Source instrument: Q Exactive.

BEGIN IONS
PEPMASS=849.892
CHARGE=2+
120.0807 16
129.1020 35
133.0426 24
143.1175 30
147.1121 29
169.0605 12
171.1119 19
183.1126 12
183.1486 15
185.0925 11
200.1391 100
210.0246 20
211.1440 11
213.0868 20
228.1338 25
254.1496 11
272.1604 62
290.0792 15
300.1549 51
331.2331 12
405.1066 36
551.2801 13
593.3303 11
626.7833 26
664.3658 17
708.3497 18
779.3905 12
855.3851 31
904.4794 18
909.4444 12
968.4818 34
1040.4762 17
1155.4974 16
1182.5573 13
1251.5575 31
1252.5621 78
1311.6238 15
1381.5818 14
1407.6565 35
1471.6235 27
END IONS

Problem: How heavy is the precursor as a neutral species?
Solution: It is 1697.769 Da, since (m/z − 1.00728) × 2 gives that value.

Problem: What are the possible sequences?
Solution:
1. NIC[Carbamidomethyl]EDVLM[Oxidation]DFDALK 0.99

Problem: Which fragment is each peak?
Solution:
- imm. F, 120.0807
- y1-H2O, 129.1020
- imm. C(cam), 133.0426
- y1, 147.1121
- a2, 200.1391
- b2, 228.1338
- int(DAL), 300.1549
- y3, 331.2331
- int(C[Carbamidomethyl]ED), 405.1066
- y5, 593.3303
- y6, 708.3497
- y7, 855.3851
- y8-CH4SO, 904.4794
- y8, 968.4818
- y10, 1182.5573
- y11, 1311.6238
- y12-CH4SO, 1407.6565
- y12, 1471.6235

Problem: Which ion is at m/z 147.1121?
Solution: The peak at m/z 147.1121 is assigned to y1, which represents the last residue (K), charge 1+.

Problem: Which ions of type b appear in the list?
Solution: b2.

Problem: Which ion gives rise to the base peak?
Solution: Ion a2 is the peak at m/z 200.1391: the first 2 residues (NI), charge 1+, minus CO.

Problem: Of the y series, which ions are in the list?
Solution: y1, y3, y5, y6, y7, y8, y10, y11 and y12.